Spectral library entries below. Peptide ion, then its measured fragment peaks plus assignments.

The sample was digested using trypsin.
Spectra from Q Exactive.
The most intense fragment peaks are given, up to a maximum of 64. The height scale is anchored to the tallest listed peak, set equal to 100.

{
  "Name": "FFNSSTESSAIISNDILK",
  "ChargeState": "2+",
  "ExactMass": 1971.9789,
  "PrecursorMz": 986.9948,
  "mz_array": [120.081, 127.039, 129.102, 130.086, 136.076, 145.050, 147.113, 157.061, 169.049, 174.087, 187.060, 199.180, 201.123, 202.082, 205.071, 212.103, 213.086, 215.139, 227.176, 229.071, 229.118, 243.135, 244.092, 244.130, 247.081, 253.094, 260.197, 262.119, 267.149, 271.105, 295.144, 301.116, 317.109, 331.140, 343.162, 349.151, 359.194, 373.280, 402.199, 409.187, 430.194, 451.197, 472.279, 488.309, 496.217, 515.282, 525.273, 526.256, 543.278, 602.353, 631.245, 656.363, 689.383, 737.443, 802.467, 915.554, 933.570, 951.579, 999.503, 1073.624, 1160.652, 1289.693, 1390.736, 1477.764],
  "intensity_array": [100, 29, 19, 6, 7, 11, 13, 5, 14, 6, 25, 5, 8, 27, 23, 6, 5, 7, 5, 10, 7, 5, 5, 6, 9, 5, 21, 16, 75, 6, 37, 7, 23, 6, 8, 8, 7, 11, 8, 14, 32, 8, 5, 11, 5, 6, 5, 5, 17, 13, 6, 5, 49, 5, 39, 17, 6, 6, 5, 12, 18, 7, 7, 6],
  "label": ["immonium F", "", "y1-H2O", "y1-NH3", "", "", "y1", "", "", "internal NS-CO", "", "internal II-CO", "internal IS", "internal NS", "", "", "", "", "internal II", "", "internal DI", "", "", "", "", "", "y2", "internal FN", "a2", "", "b2", "", "internal SND", "internal FNS-H2O", "internal NDI", "internal FNS", "internal SSAI", "y3", "", "b3", "internal ISND", "", "", "y4", "b4", "", "", "", "", "y5", "", "", "y6", "", "y7", "y8", "", "", "", "y10", "y11", "y12", "y13", "y14"]
}
Confidence: 0.99

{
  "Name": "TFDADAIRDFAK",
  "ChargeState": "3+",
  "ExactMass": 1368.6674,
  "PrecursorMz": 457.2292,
  "mz_array": [120.081, 129.102, 130.066, 130.086, 132.081, 136.076, 141.066, 147.113, 158.096, 159.077, 160.112, 176.107, 177.101, 181.097, 183.149, 187.071, 191.118, 201.123, 203.120, 209.091, 211.144, 217.099, 218.150, 221.128, 226.155, 235.107, 249.124, 263.103, 302.098, 357.251, 358.253, 365.218, 373.134, 410.736, 471.227, 480.246, 503.768, 504.276, 561.282, 571.281, 575.329, 603.324, 636.344, 642.320, 646.367, 674.361, 685.360, 692.374, 749.430, 757.348, 761.395, 789.386, 807.398, 820.467, 832.431, 860.428, 876.420, 904.418, 935.492, 947.456, 975.454, 993.463, 1006.533, 1121.562],
  "intensity_array": [72, 38, 3, 24, 3, 6, 7, 23, 8, 30, 4, 14, 9, 5, 5, 22, 3, 6, 5, 4, 3, 5, 9, 100, 11, 7, 5, 11, 13, 6, 6, 9, 5, 7, 5, 3, 6, 4, 8, 4, 4, 4, 7, 9, 4, 5, 3, 6, 7, 14, 5, 5, 5, 13, 4, 4, 6, 9, 13, 9, 6, 3, 4, 3],
  "label": ["immonium F", "y1-H2O", "", "y1-NH3", "", "", "", "y1", "", "internal DA-CO", "", "", "", "", "", "internal DA", "", "y2-NH3", "", "", "", "", "y2", "a2", "", "internal FD-CO", "b2", "internal FD", "internal DAD", "", "", "y3", "internal DADA", "y7++", "", "y4", "y9++", "", "y10++", "", "", "", "y5", "", "", "", "", "", "y6", "", "", "", "", "y7", "", "", "", "", "y8", "", "", "", "y9", "y10"]
}
Confidence: 0.99

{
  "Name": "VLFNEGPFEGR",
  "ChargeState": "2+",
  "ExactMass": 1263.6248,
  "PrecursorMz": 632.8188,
  "mz_array": [120.081, 129.102, 136.076, 141.102, 155.081, 159.091, 169.097, 169.133, 173.092, 175.087, 175.119, 177.102, 182.081, 183.113, 183.149, 185.092, 185.165, 187.107, 187.144, 195.113, 197.128, 199.072, 200.139, 201.123, 205.098, 211.144, 213.087, 213.160, 215.138, 216.098, 226.082, 226.119, 227.066, 227.102, 229.118, 232.140, 233.165, 240.134, 241.082, 244.092, 261.159, 262.119, 270.108, 329.182, 355.124, 374.178, 440.214, 529.308, 556.319, 605.304, 614.357, 624.401, 645.295, 662.325, 664.380, 669.405, 738.388, 773.354, 791.366, 797.462, 888.379, 905.408, 906.396, 1052.478],
  "intensity_array": [100, 63, 45, 9, 11, 14, 10, 11, 9, 8, 34, 8, 8, 8, 11, 9, 73, 8, 8, 10, 12, 8, 7, 26, 8, 10, 10, 43, 14, 43, 10, 11, 8, 8, 14, 30, 19, 7, 11, 15, 8, 16, 7, 20, 21, 9, 12, 9, 25, 29, 24, 8, 7, 78, 11, 14, 20, 9, 21, 11, 8, 30, 13, 34],
  "label": ["immonium F", "", "", "", "internal GP", "", "", "", "", "", "y1", "", "", "", "", "", "a2", "", "", "", "", "", "", "", "", "", "", "b2", "", "internal NE-CO", "internal NE-H2O", "", "", "", "", "y2", "internal LF-CO", "", "", "internal NE", "internal LF", "internal FN", "", "", "", "", "", "", "", "y5", "", "", "y6-NH3", "y6", "", "", "", "y7-H2O", "y7", "", "y8-NH3", "y8", "", "y9"]
}
Confidence: 0.99

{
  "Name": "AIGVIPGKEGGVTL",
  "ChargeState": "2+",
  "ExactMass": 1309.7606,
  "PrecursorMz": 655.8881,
  "mz_array": [120.081, 127.039, 129.102, 136.076, 157.097, 157.134, 159.091, 169.097, 169.134, 171.113, 173.128, 175.120, 183.149, 185.092, 185.129, 185.165, 186.122, 187.144, 197.128, 201.123, 211.144, 213.087, 215.139, 225.159, 227.103, 228.134, 233.149, 239.175, 240.134, 242.150, 243.129, 244.092, 244.165, 270.181, 283.176, 296.195, 297.155, 313.223, 315.166, 341.218, 343.161, 355.237, 394.209, 412.219, 426.306, 429.243, 444.214, 469.241, 471.258, 526.260, 528.279, 579.288, 597.336, 607.320, 625.331, 703.400, 708.370, 726.379, 738.417, 744.390, 760.422, 839.461, 857.472, 970.556],
  "intensity_array": [23, 6, 79, 21, 7, 77, 6, 6, 7, 6, 6, 7, 8, 8, 61, 7, 10, 22, 8, 11, 6, 12, 21, 7, 6, 6, 18, 9, 8, 96, 10, 6, 12, 34, 41, 8, 7, 79, 8, 71, 11, 6, 12, 25, 6, 8, 6, 8, 9, 14, 11, 8, 16, 8, 73, 9, 9, 26, 11, 6, 10, 15, 100, 15],
  "label": ["", "", "", "", "", "a2", "", "", "", "", "", "", "", "", "b2", "", "", "", "", "", "", "", "y2-H2O", "", "", "", "y2", "", "", "b3", "", "internal EGG", "", "internal IGV", "internal PGK", "", "internal GKE-H2O", "a4", "internal GKE", "b4", "internal EGGV", "", "", "internal PGKE", "", "y9++", "", "internal PGKEG", "", "internal PGKEGG", "", "", "", "", "", "y7", "", "", "", "", "y8", "y9-H2O", "y9", "y10"]
}
Confidence: 0.99

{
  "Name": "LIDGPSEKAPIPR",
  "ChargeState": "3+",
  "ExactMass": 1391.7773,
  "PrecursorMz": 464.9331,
  "mz_array": [120.081, 127.087, 129.102, 130.065, 136.076, 141.102, 143.118, 155.081, 157.097, 158.092, 159.092, 167.081, 169.097, 173.093, 173.128, 175.119, 183.112, 183.149, 185.091, 185.165, 186.124, 199.180, 201.123, 212.140, 215.139, 224.103, 227.175, 229.118, 235.143, 240.134, 242.114, 255.145, 270.108, 272.172, 296.123, 314.135, 321.118, 339.131, 353.145, 359.028, 361.026, 385.257, 401.288, 418.241, 431.089, 442.229, 450.162, 468.172, 482.309, 491.321, 497.788, 500.355, 526.299, 552.277, 553.346, 570.286, 574.806, 583.812, 628.453, 667.302, 681.440, 743.477, 810.484, 897.514],
  "intensity_array": [21, 14, 64, 6, 18, 5, 5, 13, 9, 5, 14, 8, 8, 5, 7, 33, 7, 8, 8, 8, 13, 100, 8, 7, 7, 17, 10, 6, 6, 16, 9, 34, 8, 39, 8, 6, 6, 11, 6, 9, 37, 6, 7, 6, 6, 7, 6, 9, 99, 12, 16, 7, 34, 7, 90, 8, 6, 20, 7, 7, 62, 9, 30, 35],
  "label": ["", "internal GP-CO", "", "", "", "internal AP-CO", "", "internal GP", "internal PS-CO", "y1-NH3", "", "internal PS-H2O", "internal AP", "", "", "y1", "", "", "internal PS", "", "", "a2", "internal ID-CO", "", "", "internal GPS-H2O", "b2", "internal ID", "", "", "internal GPS", "y2-NH3", "internal DGP", "y2", "internal PSE-H2O", "internal PSE", "", "", "", "", "", "y3", "", "", "", "internal PSEK", "", "", "y4", "", "y9++", "", "y10++", "", "y5", "", "y11-H2O++", "y11++", "", "", "y6", "", "y7", "y8"]
}
Confidence: 0.99

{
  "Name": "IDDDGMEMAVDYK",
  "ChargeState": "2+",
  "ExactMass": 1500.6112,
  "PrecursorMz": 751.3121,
  "mz_array": [120.081, 129.102, 130.086, 136.076, 147.113, 157.134, 159.076, 159.092, 167.081, 169.134, 171.113, 173.128, 183.113, 183.149, 185.056, 185.165, 186.124, 187.072, 187.144, 197.128, 201.123, 212.103, 215.139, 217.082, 221.092, 226.119, 229.118, 230.149, 231.061, 244.129, 258.108, 261.091, 283.177, 286.141, 288.083, 292.129, 292.166, 310.176, 311.172, 318.111, 327.167, 344.147, 359.155, 403.108, 417.180, 425.203, 458.151, 524.272, 595.309, 597.336, 602.276, 627.355, 668.373, 703.327, 726.348, 784.382, 796.468, 802.395, 855.391, 943.538, 998.518, 1042.609, 1043.419, 1253.699],
  "intensity_array": [34, 100, 17, 68, 33, 12, 18, 10, 12, 20, 10, 12, 31, 10, 10, 9, 9, 25, 10, 13, 46, 77, 9, 9, 27, 17, 38, 10, 18, 10, 13, 18, 14, 17, 18, 13, 10, 89, 47, 12, 9, 12, 9, 14, 10, 49, 14, 28, 30, 52, 9, 24, 55, 10, 26, 14, 33, 28, 22, 35, 11, 10, 10, 27],
  "label": ["", "y1-H2O", "y1-NH3", "immonium Y", "y1", "", "", "", "", "", "", "", "", "", "", "", "", "", "", "", "a2", "", "", "", "", "", "b2", "", "", "", "", "", "", "internal AVD", "internal DDG", "", "y2-H2O", "y2", "", "internal GME", "", "b3", "", "internal DDDG", "internal MAVD", "y3", "", "y4", "y5", "", "", "", "", "", "y6", "", "", "", "y7", "", "", "", "", ""]
}
Confidence: 0.99